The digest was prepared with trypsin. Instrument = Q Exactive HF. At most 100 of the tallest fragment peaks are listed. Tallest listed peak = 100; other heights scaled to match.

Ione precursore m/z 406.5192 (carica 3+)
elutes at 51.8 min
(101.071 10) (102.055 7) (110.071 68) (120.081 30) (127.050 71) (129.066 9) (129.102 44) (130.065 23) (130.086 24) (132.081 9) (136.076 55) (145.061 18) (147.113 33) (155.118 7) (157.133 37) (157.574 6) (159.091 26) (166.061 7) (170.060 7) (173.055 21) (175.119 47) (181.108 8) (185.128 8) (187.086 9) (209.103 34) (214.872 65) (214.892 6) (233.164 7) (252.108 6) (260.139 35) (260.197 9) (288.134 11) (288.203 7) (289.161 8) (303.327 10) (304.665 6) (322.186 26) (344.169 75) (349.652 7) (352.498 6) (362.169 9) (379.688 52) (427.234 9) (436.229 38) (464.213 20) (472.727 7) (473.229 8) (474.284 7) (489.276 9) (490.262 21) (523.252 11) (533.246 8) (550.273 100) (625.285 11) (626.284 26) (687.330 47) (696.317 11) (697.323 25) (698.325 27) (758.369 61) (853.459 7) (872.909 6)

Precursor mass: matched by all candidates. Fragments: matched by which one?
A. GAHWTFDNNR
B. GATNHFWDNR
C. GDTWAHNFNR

C, GDTWAHNFNR.

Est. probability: 99%
Fragment annotation: imm H at 110.071 | imm F at 120.081 | a2 at 145.061 | imm W at 159.091 | b2 at 173.055 | y1 at 175.119 | int AH-28 at 181.108 | int AH at 209.103 | int HN at 252.108 | int TW-28 at 260.139 | int TW at 288.134 | y2 at 289.161 | y5^2+ at 344.169 | y6^2+ at 379.688 | y3 at 436.229 | y7-17^2+ at 464.213 | y7^2+ at 472.727 | y7^2+ 13C at 473.229 | y8^2+ at 523.252 | y4-17 at 533.246 | y4 at 550.273 | y5 at 687.330 | y6 at 758.369